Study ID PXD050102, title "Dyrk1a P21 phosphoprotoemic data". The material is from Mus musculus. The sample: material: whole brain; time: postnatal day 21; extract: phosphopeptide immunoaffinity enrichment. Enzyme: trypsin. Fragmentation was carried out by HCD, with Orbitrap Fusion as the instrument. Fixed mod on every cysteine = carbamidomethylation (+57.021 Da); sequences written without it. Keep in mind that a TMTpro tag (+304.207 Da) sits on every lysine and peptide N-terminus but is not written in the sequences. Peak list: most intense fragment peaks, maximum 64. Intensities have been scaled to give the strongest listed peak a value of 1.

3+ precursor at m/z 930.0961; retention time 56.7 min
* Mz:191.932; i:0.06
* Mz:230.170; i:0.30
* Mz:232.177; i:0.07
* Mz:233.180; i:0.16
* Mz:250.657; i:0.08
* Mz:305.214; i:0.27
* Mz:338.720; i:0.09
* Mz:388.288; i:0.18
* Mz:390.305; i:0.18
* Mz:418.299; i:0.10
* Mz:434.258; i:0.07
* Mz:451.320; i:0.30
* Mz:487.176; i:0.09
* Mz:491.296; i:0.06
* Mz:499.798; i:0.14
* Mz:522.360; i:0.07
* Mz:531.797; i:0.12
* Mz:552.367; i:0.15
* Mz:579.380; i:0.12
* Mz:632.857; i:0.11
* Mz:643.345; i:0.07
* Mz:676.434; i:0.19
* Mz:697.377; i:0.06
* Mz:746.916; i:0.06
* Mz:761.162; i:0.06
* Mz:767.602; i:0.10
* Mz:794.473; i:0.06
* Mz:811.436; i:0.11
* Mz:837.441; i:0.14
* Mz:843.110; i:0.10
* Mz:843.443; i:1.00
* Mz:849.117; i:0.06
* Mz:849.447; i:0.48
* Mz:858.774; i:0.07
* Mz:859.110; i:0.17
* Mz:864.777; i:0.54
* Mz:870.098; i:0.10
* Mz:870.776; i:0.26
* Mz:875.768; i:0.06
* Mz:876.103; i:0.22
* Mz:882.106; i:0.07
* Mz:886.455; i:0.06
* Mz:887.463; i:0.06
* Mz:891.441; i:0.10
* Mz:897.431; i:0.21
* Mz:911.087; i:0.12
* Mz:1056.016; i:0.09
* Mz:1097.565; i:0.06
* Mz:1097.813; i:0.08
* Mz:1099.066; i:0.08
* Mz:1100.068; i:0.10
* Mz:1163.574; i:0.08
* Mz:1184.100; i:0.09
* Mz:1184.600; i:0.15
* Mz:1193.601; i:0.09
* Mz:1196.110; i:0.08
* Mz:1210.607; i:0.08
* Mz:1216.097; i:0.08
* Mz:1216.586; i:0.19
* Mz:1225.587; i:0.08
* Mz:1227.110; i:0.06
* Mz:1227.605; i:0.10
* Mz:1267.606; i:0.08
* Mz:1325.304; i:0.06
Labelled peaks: 451.320: y1 | 552.367: y2 | 794.473: y4 | 418.299: b1 | 531.797: b6(2+) | 643.345: b9-98(2+) | 390.305: a1 | 897.431: precursor-98(3+) | 305.214: cleaved tag
Match: IM[Oxidation]GFHRPGS[Phospho]GS[Phospho]EEENQTK - 0.90
Mods: oxidation on M2, phosphorylation on S9 and phosphorylation on S11
Chemical formula: C99[13C]14H182N28[15N]4O43P2S
Theoretical neutral mass: 2787.2586 Da
Mass error: +2.8 ppm
Matched intensity: 16%
Backbone bonds with an ion: 5 of 17
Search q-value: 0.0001
Protein match: Guided entry of tail-anchored proteins factor CAMLG (Camlg, P49070)
Residues: 45-62
Stretches of unproven order: M2-R6, P7-E14, N15-Q16